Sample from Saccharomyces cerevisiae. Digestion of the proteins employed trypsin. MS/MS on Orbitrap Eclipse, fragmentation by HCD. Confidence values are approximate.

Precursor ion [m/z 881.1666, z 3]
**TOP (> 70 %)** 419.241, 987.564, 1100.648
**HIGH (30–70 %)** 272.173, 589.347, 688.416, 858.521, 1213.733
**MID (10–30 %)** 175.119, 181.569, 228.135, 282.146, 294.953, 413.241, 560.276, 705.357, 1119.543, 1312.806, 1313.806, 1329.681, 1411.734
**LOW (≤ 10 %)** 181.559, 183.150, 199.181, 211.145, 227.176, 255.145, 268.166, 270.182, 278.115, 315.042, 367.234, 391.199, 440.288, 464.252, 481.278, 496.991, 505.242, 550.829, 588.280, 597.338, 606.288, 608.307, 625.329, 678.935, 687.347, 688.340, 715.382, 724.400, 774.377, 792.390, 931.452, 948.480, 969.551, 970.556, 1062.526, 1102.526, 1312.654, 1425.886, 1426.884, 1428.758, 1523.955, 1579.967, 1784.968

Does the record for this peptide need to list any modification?
Yes - acetylation on K18 and acetylation on K20.

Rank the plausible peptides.
1) LNYNTVSGVNGPLVILEK[Acetyl]VK[Acetyl]FPR (fairly confident, 90%)

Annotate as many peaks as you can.
y7 987.564 | y8 1100.648 | y3 419.241 | y2 272.173 | y9 1213.733 | y5 688.416 | y4 589.347 | y6 858.521 | b11 1119.543 | b2 228.135 | y1 175.119 | b13 1329.681 | y10 13C 1313.806 | b6 705.357 | y10 1312.806 | b14-NH3 1411.734 | internal-LEK[Acetyl] 413.241 | b9 948.480 | b14 1428.758 | b6-H2O 687.347 | internal-PL-CO 183.150 | b5 606.288 | b10 1062.526 | internal-NY 278.115 | internal-K[Acetyl]V 270.182 | b11-NH3 1102.526 | b9-NH3 931.452 | y2-NH3 255.145 | y13 1579.967 | internal-IL-CO 199.181 | y8++ 550.829 | b3 391.199 | internal-PL 211.145 | y11 13C 1426.884 | y7-H2O 13C 970.556 | y7-H2O 969.551 | internal-GPL 268.166 | b4 505.242 | internal-GPLV 367.234 | internal-IL 227.176 | b13-NH3 1312.654 | internal-K[Acetyl]VK[Acetyl] 440.288 | y11 1425.886 | b7-H2O 774.377 | b5-H2O 588.280 | b7 792.390

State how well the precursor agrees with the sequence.
Calculated m/z: 881.1619; error: +5.3 ppm.